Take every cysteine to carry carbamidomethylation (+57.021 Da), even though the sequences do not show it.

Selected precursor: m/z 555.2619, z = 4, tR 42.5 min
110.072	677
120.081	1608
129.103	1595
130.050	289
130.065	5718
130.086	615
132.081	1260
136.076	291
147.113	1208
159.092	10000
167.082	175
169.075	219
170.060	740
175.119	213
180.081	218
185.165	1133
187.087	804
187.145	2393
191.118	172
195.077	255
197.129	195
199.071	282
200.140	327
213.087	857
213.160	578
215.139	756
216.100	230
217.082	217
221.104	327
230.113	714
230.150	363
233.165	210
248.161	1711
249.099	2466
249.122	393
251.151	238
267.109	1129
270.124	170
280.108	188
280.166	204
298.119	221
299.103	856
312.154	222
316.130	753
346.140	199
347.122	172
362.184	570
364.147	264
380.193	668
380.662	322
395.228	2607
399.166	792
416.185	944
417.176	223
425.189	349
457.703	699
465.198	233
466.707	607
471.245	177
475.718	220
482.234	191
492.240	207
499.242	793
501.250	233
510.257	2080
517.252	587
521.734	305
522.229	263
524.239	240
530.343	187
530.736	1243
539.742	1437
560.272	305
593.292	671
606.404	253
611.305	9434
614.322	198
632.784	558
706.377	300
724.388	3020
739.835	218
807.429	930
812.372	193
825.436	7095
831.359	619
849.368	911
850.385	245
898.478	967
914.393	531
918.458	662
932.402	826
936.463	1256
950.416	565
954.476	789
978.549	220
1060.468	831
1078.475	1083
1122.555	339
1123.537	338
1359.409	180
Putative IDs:
1) EHIHM[Oxidation]NATQWETLTDFTK (near certain)
Modified residues: oxidation on M5
Matched intensity: 75%
Protein match: DNA/RNA-binding protein KIN17 (KIN, O60870)
Stretches of unproven order: E1-H2, M5-A7
Assignments: Imm-H 110.072 | Imm-F 120.081 | y1-H2O 129.103 | y1-NH3 130.086 | y1 147.113 | Imm-W 159.092 | internal TL-CO 187.145 | internal TL-H2O 197.129 | internal TD-H2O 199.071 | internal TL 215.139 | internal TD 217.082 | internal TQ 230.113 | y2-H2O 230.150 | y2 248.161 | b2-H2O 249.099 | internal FT 249.122 | internal HI 251.151 | b2 267.109 | internal WE-H2O 298.119 | internal WE 316.130 | b3-H2O 362.184 | b3 380.193 | b6-H2O++ 380.662 | y3 395.228 | internal WET-H2O 399.166 | b7-H2O++ 416.185 | internal WET 417.176 | b7++ 425.189 | internal TDFT 465.198 | b8-H2O++ 466.707 | b4-H2O 499.242 | y4 510.257 | b4 517.252 | b9-H2O++ 530.736 | b9++ 539.742 | y5-H2O 593.292 | y5 611.305 | b10++ 632.784 | y6-H2O 706.377 | y6 724.388 | y7-H2O 807.429 | y7 825.436 | b7-H2O 831.359 | b7 849.368 | b8-H2O 932.402 | y8-H2O 936.463 | b8 950.416 | y8 954.476 | b9-H2O 1060.468 | b9 1078.475 | y9-H2O 1122.555 | y9-NH3 1123.537

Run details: The sample was taken from Homo sapiens. Protease: trypsin. Dissociation method: HCD.